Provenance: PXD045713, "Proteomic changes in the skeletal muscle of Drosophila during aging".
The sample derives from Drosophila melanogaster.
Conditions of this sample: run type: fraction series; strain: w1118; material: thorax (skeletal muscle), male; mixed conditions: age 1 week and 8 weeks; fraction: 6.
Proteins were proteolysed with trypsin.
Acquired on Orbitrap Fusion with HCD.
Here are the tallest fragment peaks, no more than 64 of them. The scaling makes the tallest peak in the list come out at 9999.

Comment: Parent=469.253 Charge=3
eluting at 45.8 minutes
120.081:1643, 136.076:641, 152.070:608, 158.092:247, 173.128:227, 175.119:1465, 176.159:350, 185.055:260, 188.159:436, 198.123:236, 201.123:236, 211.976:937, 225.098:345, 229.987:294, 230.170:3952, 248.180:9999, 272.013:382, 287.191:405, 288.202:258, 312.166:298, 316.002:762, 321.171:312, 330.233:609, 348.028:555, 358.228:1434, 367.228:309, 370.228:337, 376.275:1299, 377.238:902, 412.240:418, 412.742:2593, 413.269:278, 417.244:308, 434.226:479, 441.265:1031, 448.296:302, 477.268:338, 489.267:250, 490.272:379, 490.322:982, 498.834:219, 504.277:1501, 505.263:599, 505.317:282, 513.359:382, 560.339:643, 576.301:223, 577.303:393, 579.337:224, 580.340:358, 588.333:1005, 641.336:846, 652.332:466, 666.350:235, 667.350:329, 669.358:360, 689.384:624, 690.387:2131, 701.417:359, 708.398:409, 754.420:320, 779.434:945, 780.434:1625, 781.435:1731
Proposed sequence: [TMT6plex]-GM[Oxidation]AFLHSLER
Certainty: 0.99
Runners-up: n/a
Calculated monoisotopic mass: 1404.7387 Da
Intensity explained: 30%
From protein: Integrin-linked kinase (Ilk, Q9NHC7)
Location: 301-310
Peak annotations: y1 +R (175.12), y3 +LE (417.24), y4 +S (504.28), y5 +H (641.34), y5++ (321.17), y6 +L (754.42), b1 +[TMT6plex]-G (287.19), b2 +M[Oxidation] (434.23), b3 +A (505.26), b4 +F (652.33), y1-NH3 (158.09), y5-H2O++ (312.17), b2-CH4SO (370.23), b3-CH4SO (441.27), b4-CH4SO (588.33), b5-CH4SO (701.42), a3 (477.27), imm(F) (120.08), whole tag (230.17)